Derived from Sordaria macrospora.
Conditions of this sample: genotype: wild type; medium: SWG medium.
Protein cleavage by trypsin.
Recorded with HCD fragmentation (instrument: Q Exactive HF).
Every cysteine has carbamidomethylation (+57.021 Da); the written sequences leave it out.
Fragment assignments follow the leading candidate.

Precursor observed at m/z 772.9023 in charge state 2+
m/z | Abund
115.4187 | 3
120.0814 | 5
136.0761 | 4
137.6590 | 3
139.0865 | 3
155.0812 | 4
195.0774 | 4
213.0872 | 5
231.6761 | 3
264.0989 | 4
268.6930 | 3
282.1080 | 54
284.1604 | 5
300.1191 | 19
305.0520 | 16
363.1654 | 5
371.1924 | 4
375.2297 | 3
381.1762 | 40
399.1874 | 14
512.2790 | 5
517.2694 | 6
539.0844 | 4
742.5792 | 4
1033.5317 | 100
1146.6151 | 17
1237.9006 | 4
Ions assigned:
- y9, 1033.5317
- b3-H2O, 282.1080
- b4-H2O, 381.1762
- b3, 300.1191
- y10, 1146.6151
- b4, 399.1874
- y9++, 517.2694
- b2, 213.0872
- immonium F, 120.0814
- int PSV, 284.1604
- b2-H2O, 195.0774
- a4, 371.1924
- int PG, 155.0812
Top hit: DPSVIPGFVEELSR
Confidence: 0.90
Formula: C69H109N17O23
Theoretical neutral mass: 1543.7882 Da
Precursor mass error: +1.2 ppm
Share of listed intensity explained: 81%
Backbone bonds with an ion: 4 of 13
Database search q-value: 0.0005
Protein: Cytochrome P450 55A2 (SMACR_06378, A0A8S8ZM84)
Location: 310-323
Measured neutral mass: 1543.790 Da
Residues the ladder does not order: D1-P2, P6-R14